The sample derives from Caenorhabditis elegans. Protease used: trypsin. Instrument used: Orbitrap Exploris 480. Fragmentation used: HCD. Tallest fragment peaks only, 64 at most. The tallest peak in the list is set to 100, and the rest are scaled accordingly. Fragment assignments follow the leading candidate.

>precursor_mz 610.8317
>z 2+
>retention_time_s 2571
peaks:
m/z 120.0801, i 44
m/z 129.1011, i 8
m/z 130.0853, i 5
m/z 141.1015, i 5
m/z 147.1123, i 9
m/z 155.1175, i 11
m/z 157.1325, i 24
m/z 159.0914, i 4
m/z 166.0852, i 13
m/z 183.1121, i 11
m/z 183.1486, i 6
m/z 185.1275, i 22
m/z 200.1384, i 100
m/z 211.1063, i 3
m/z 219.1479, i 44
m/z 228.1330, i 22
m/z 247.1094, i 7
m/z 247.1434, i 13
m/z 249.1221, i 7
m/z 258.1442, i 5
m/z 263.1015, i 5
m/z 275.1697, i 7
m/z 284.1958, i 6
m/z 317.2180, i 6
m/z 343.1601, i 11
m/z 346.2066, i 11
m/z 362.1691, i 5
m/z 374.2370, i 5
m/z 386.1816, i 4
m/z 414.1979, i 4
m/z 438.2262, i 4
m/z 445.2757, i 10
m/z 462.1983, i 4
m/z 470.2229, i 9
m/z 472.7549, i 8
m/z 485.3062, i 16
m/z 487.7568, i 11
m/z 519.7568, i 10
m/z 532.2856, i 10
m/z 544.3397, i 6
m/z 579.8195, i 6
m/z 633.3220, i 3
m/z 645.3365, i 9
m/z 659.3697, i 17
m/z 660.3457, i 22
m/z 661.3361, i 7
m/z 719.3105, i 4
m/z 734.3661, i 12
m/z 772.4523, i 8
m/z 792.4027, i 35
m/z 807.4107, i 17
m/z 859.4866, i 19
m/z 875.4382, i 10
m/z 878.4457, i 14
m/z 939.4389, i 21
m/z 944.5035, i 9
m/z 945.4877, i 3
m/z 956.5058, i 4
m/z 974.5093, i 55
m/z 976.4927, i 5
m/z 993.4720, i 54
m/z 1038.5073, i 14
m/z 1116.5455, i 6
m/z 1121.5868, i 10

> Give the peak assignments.
ion	m/z
imm. F	120.08
y1-H2O+	129.10
y1-NH3+	130.09
y1+	147.11
a2+	219.15
VAG internal	228.13
b2+	247.14
y3+	317.22
DVAG internal	343.16
b3+	362.17
y4+	374.24
y5+	445.28
y10++	487.76
y6+	544.34
y7+	659.37
y8+	772.45
y9+	859.49
y10-H2O+	956.51
y10+	974.51
y11+	1121.59

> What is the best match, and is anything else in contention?
- VFDSIDVAGGLK: 0.99

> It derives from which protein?
Ribonuclease T2 protein rnst-2 (rnst-2, O61887), residues 141 to 152.

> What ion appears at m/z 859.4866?
m/z 859.4866 is identified as y9+, representing the last 9 residues (SIDVAGGLK), charge 1+.

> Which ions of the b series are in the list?
b2 and b3.

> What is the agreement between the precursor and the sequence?
Error in ppm: +3.3 (calculated m/z 610.8297).